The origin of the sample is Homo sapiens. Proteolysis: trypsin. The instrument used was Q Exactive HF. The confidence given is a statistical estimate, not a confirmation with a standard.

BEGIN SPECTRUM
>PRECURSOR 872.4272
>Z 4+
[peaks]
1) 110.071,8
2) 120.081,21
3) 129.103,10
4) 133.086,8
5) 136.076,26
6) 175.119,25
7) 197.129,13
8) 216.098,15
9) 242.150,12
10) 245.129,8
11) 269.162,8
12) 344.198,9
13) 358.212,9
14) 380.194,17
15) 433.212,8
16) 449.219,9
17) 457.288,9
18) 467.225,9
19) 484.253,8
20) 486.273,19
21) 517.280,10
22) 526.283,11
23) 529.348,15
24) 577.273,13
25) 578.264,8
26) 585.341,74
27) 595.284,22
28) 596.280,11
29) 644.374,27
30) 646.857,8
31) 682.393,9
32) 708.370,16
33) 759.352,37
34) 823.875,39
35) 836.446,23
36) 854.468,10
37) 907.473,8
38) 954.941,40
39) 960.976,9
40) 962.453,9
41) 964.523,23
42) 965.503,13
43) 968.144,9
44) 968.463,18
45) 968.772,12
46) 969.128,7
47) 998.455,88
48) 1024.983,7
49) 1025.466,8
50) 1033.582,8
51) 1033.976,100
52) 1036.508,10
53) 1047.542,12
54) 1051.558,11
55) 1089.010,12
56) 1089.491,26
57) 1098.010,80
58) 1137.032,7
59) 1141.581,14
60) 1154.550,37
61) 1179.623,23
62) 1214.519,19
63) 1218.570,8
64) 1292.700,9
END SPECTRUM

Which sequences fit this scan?
  VPFLQPPGQSQLQASYVEFRPSQGCSPGYYR (0.95)

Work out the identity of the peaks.
1033.976 y18++, 998.455 y17++, 1098.010 y19++, 585.341 b5+, 954.941 y16++, 823.875 y14++, 759.352 y13++, 1154.550 y20++, 136.076 Imm-Y, 1089.491 y19-NH3++, 175.119 y1+, 1179.623 b11+, 964.523 b9+, 595.284 int PPGQSQ, 120.081 Imm-F, 1214.519 y11+, 486.273 int PFLQ, 380.194 int QPPG, 216.098 int QS, 197.129 b2+, 242.150 int LQ, 1089.010 y19-H2O++, 1051.558 b10+, 467.225 int PPGQS, 457.288 b4+, 1292.700 b12+, 344.198 b3+, 358.212 int PFL, 682.393 b6+, 1025.466 y18-NH3++, 245.129 int PF, 1218.570 y21++

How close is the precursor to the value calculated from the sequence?
Calculated m/z 872.4279 implies an error of -0.8 ppm.

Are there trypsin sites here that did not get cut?
Zero missed sites.

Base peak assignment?
m/z 1033.976, ion y18++, the last 18 residues (ASYVEFRPSQGCSPGYYR), charge 2+.

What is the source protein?
Isoform 1 of Laminin subunit alpha-3 (LAMA3, Q16787-1), residues 35 to 65.